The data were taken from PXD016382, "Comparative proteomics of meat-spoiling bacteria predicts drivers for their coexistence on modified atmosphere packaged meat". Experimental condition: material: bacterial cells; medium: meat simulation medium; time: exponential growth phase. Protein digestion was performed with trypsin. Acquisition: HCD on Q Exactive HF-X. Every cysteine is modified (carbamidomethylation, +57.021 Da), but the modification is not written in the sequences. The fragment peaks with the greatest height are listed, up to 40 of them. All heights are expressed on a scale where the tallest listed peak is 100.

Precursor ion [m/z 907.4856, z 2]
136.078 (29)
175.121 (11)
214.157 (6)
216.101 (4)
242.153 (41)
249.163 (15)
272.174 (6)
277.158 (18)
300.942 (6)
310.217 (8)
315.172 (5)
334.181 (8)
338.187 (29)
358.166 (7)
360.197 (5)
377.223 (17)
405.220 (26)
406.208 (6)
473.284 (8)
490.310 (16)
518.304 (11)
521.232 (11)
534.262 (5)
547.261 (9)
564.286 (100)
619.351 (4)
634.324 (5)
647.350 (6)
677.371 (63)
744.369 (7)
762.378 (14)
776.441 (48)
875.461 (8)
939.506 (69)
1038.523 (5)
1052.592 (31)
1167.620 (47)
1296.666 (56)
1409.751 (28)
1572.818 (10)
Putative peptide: AGIYLEDLYVLPEYR (confidence 0.99)
Modified residues: none
Elemental formula: C86H128N18O25
Calculated mass: 1812.9298 Da
Precursor mass error: +14.8 ppm
Explained intensity: 95%
Neutral mass: 1812.957 Da
Residues whose order the peaks leave open: A1-I3, P12-E13
Assigned peaks:
mz,ion
136.078,Y immonium
175.121,y1
214.157,a3
242.153,b3
249.163,internal-IY-CO
277.158,internal-IY
310.217,internal-VLP
334.181,internal-GIY
338.187,y2
358.166,internal-LED
377.223,a4
405.220,b4
473.284,internal-YVLP
490.310,a5
518.304,b5
521.232,internal-YLED
547.261,y4-NH3
564.286,y4
619.351,a6
647.350,b6
677.371,y5
744.369,b7-H2O
762.378,b7
776.441,y6
875.461,b8
939.506,y7
1038.523,b9
1052.592,y8
1167.620,y9
1296.666,y10
1409.751,y11
1572.818,y12